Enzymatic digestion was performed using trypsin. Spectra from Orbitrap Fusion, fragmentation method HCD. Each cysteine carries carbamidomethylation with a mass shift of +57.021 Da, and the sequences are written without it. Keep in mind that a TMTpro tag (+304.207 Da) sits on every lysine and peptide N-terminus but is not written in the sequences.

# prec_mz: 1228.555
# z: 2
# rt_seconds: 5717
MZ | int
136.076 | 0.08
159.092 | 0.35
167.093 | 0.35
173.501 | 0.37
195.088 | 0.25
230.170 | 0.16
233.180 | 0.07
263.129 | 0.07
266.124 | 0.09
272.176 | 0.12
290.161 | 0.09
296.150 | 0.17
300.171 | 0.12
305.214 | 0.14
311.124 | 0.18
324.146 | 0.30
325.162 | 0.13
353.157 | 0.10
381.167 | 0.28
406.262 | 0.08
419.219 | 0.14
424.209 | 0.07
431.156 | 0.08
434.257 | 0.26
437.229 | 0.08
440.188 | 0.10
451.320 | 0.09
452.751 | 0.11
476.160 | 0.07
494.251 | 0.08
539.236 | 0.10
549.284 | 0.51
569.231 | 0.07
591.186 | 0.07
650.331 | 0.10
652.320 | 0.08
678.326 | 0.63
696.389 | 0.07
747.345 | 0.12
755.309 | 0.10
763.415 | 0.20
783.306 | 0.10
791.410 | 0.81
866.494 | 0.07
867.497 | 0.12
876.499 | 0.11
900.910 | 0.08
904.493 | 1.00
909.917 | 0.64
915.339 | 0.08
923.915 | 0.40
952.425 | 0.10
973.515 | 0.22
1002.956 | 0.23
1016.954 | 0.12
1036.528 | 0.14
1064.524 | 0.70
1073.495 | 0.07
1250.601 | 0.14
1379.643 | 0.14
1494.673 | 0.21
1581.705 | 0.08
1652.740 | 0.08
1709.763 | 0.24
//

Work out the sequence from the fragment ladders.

Precursor m/z 1228.555, charge 2+, neutral mass 2455.095 Da.

y ions: C-terminus first, starting mass water plus a proton (19.018):
y2 311.124: +292.106 = a gap, perhaps E + Y
y3 424.209: +113.085 = L/I
y5 747.345: +323.136 = a gap, perhaps H + W
Gap from the last y ion to MH+: 1708.76 = an open gap

b series | from N-terminus | start H+ (1.007):
b1 434.257: +433.250 = E with the terminal +304.21
b2 549.284: +115.027 = D
b3 678.326: +129.042 = E
b4 791.410: +113.084 = L/I
b5 904.493: +113.083 = L/I
b6 1064.524: +160.031 = C(+57.02)
b7 1250.601: +186.077 = W
b8 1379.643: +129.042 = E
b9 1494.673: +115.030 = D
b10 1581.705: +87.032 = S
b11 1652.740: +71.035 = A
b12 1709.763: +57.023 = G

Sequence with mass gaps: EDELLCWEDSAG<gap 323.136>L<gap 292.106>. L is written for L/I.

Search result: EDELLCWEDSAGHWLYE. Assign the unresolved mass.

323.136 = HW (calculated 323.138)
292.106 = YE (calculated 292.106)
Calculated mass 2455.096 Da; observed 2455.095 Da.

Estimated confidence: almost certain, 99%
Labelled peaks: 311.124 (y2); 424.209 (y3); 747.345 (y5); 539.236 (y9^2+); 434.257 (b1); 549.284 (b2); 678.326 (b3); 791.410 (b4); 904.493 (b5); 1064.524 (b6); 1250.601 (b7); 1379.643 (b8); 1494.673 (b9); 1581.705 (b10); 1652.740 (b11); 1709.763 (b12); 923.915 (b13^2+); 1016.954 (b14^2+); 1073.495 (b15^2+); 406.262 (a1); 650.331 (a3); 763.415 (a4); 876.499 (a5); 1036.528 (a6); 167.093 (int. GH-CO); 195.088 (int. GH); 266.124 (int. AGH); 272.176 (int. WL-CO); 296.150 (int. HW-CO); 300.171 (int. WL); 324.146 (int. HW); 353.157 (int. SAGH); 381.167 (int. GHW); 431.156 (int. WED); 437.229 (int. HWL); 476.160 (int. CWE); 494.251 (int. GHWL); 591.186 (int. CWED); 136.076 (Imm-Y); 159.092 (Imm-W); 305.214 (intact tag)